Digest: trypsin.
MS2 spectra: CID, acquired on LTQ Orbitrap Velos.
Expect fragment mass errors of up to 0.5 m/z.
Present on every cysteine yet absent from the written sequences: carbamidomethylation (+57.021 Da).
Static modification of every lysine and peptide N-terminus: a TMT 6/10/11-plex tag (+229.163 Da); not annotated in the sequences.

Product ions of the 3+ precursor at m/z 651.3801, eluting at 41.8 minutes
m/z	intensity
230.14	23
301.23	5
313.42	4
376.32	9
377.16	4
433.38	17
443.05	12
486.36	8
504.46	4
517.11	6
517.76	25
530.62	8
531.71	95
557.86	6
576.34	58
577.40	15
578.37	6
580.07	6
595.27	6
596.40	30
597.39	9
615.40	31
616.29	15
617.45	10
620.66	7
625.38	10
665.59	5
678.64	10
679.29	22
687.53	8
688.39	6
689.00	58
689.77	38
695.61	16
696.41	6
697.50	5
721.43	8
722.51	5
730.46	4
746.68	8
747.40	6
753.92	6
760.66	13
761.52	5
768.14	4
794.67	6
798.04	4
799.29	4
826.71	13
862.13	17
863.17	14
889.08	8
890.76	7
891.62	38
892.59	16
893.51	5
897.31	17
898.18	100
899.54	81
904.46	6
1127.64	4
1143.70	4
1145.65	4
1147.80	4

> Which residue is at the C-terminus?
The residue is lysine (K).

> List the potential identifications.
ACDAGKPVVYGK
Confidence in the match: 0.99

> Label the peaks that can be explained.
* 531.71 = b6++
* 689.00 = y9++
* 576.34 = b3
* 891.62 = y6
* 596.40 = y3
* 679.29 = b9++
* 433.38 = y2
* 695.61 = y4
* 892.59 = y6 M+1
* 577.40 = b3 M+1
* 760.66 = b10++
* 826.71 = y11++
* 625.38 = y7++
* 597.39 = y3 M+1
* 376.32 = y1
* 746.68 = y10++
* 580.07 = b7++
* 794.67 = y5
* 301.23 = b1